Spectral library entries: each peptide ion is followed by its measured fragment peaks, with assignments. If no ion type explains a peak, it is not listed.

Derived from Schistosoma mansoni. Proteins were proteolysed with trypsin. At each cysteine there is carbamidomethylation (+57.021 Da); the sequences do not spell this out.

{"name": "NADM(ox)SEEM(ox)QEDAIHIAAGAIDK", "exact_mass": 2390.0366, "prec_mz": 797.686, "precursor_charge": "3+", "peakList": [[169.061,17,"b2-NH3"],[244.129,14,"y2-H2O"],[262.139,47,"y2"],[301.113,20,"b3"],[357.177,14,"int GAID"],[375.226,16,"y3"],[503.284,23,"y5"],[574.320,28,"y6"],[645.357,83,"y7"],[758.441,35,"y8"],[895.503,100,"y9"],[1079.630,15,"y11"],[1194.653,21,"y12"],[1323.685,17,"y13"],[1434.734,24,"y14-NH3"]]}
Certainty: almost certain, 99%

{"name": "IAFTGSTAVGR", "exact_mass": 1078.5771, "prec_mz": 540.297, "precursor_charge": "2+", "peakList": [[86.097,100,"imm(L/I)"],[112.087,2,"imm(R-NH3)"],[120.081,30,"imm(F)"],[157.133,37,"a2"],[158.092,2,"y1-NH3"],[175.119,10,"y1"],[185.128,14,"b2"],[221.128,5,"int FT-CO"],[249.122,3,"int FT"],[402.247,2,"y4"],[503.289,2,"y5"],[590.322,3,"y6"],[647.346,16,"y7"],[748.394,12,"y8"],[895.454,10,"y9"],[966.496,4,"y10"]]}
Certainty: almost certain, 99%

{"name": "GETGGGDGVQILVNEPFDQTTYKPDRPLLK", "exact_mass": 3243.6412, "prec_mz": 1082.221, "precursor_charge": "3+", "peakList": [[242.149,5,"int QI"],[244.093,7,"int NE"],[285.156,4,"int GVQ"],[287.099,4,"int GGGD"],[324.228,4,"int PLL"],[355.233,4,"int QIL"],[360.154,9,"int PFD"],[371.228,7,"y6(2+)"],[488.213,5,"int NEPF"],[626.437,20,"y5"],[712.282,9,"b9-H2O"],[838.515,62,"y7"],[840.345,5,"b10-H2O"],[966.623,10,"y8"],[1129.662,9,"y9"],[1137.602,5,"y19(2+)"],[1230.727,14,"y10"],[1249.672,6,"y21-NH3(2+)"],[1331.757,18,"y11"],[1459.825,28,"y12"],[1574.836,7,"y13"],[1800.958,4,"y15-H2O"],[1818.970,100,"y15"],[1948.008,7,"y16"],[2062.046,44,"y17"],[2161.130,23,"y18"],[2274.217,25,"y19"],[2387.272,14,"y20"]]}
Certainty: almost certain, 98%